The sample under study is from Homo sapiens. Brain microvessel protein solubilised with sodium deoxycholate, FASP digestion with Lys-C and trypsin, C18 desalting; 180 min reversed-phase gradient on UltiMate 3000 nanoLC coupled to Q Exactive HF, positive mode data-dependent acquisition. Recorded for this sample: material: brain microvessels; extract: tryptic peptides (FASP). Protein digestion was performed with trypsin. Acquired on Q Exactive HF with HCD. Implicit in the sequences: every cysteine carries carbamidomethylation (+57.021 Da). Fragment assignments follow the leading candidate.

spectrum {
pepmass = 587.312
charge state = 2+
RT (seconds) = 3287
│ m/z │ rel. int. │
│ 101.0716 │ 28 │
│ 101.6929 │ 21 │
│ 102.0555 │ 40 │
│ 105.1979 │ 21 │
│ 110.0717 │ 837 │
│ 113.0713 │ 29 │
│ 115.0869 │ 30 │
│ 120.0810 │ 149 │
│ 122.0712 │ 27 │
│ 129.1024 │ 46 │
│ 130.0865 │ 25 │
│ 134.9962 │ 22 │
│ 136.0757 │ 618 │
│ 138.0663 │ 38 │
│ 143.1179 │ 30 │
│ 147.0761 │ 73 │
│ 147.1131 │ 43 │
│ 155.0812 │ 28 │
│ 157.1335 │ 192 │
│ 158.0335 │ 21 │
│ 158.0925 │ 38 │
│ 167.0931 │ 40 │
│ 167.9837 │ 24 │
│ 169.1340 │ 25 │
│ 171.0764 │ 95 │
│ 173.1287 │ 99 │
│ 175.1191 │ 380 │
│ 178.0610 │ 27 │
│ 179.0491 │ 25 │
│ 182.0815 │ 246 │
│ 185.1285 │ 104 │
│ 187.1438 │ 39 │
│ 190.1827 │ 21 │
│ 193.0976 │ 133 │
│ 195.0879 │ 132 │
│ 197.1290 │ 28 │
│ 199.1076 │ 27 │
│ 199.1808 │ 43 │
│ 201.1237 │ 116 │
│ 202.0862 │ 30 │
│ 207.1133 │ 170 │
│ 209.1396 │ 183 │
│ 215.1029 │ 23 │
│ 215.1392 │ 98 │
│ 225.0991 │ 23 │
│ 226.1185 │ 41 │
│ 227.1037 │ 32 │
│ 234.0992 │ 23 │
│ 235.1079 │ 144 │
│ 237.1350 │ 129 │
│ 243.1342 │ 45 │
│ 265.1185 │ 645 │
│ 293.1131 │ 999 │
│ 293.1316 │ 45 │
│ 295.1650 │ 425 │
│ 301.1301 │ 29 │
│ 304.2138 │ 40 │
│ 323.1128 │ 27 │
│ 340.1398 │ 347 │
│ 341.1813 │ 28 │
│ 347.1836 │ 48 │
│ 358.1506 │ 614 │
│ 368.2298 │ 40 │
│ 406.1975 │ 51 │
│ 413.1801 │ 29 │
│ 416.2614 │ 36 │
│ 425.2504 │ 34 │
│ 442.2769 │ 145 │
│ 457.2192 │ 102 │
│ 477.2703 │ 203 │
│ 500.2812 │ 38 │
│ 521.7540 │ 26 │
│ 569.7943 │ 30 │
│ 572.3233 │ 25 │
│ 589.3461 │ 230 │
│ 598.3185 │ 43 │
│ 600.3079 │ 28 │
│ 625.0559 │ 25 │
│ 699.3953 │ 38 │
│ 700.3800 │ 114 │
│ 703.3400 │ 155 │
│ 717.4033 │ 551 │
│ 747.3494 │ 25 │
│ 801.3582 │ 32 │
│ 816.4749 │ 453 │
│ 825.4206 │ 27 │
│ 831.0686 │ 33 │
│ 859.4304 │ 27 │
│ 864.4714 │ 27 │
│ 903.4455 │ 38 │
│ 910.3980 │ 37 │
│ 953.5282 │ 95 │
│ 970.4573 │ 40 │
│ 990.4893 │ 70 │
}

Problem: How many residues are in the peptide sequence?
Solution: 10 residues in total.

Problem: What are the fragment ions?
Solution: 101.07 is immonium Q, 110.07 is immonium H, 120.08 is immonium F, 136.08 is immonium Y, 155.08 is int(GP), 158.09 is y1-NH3, 175.12 is y1, 193.10 is a2, 209.14 is int(HV-CO), 237.14 is int(HV), 301.13 is int(YH), 340.14 is b3-H2O, 358.15 is b3, 368.23 is y3-NH3, 425.25 is y4-NH3, 442.28 is y4, 457.22 is b4, 477.27 is y8++, 572.32 is y5-NH3, 589.35 is y5, 700.38 is y6-NH3, 717.40 is y6, 816.47 is y7, 953.53 is y8

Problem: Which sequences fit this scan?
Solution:
- GYHVQFGPLR (99%)

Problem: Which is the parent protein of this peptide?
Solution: von Willebrand factor A domain-containing protein 1 (VWA1, Q6PCB0), residues 363 to 372.

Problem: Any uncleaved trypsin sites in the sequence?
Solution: No missed cleavages.

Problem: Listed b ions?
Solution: b3 and b4.

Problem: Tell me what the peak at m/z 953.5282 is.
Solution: The annotation at m/z 953.5282 is y8, which stands for the last 8 residues (HVQFGPLR), charge 1+.